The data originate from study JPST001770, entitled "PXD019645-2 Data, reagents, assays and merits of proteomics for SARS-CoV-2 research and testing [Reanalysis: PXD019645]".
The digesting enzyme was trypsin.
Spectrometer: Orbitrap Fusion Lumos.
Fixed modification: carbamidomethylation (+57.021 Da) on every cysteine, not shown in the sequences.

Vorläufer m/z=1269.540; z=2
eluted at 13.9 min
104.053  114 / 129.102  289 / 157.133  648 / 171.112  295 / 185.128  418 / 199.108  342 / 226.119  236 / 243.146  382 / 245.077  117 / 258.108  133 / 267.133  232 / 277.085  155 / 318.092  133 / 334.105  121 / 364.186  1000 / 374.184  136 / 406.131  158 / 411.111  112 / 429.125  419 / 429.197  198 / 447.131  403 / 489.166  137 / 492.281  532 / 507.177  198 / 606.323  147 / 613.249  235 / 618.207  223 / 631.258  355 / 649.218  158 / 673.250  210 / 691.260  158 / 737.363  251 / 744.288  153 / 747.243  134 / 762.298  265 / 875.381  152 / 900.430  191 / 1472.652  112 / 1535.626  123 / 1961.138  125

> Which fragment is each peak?
364.186: y3, 157.133: a2, 492.281: y4, 185.128: b2, 243.146: int(NK), 631.258: b6, 199.108: int(PT), 171.112: int(PT-CO), 762.298: b7, 737.363: y6, 613.249: b6-H2O, 267.133: y2, 507.177: int(ETM[+15.9949]E), 429.197: b4, 900.430: y7, 277.085: int(M[+15.9949]E), 744.288: b7-H2O, 875.381: b8, 606.323: y5, 374.184: int(MNK), 258.108: int(QE), 318.092: int(DSD), 1535.626: y12, 334.105: int(SDM), 245.077: int(ED), 104.053: imm(M)

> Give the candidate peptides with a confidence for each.
AIEDSDMLQETM[+15.9949]EEYMNKPTF (99%)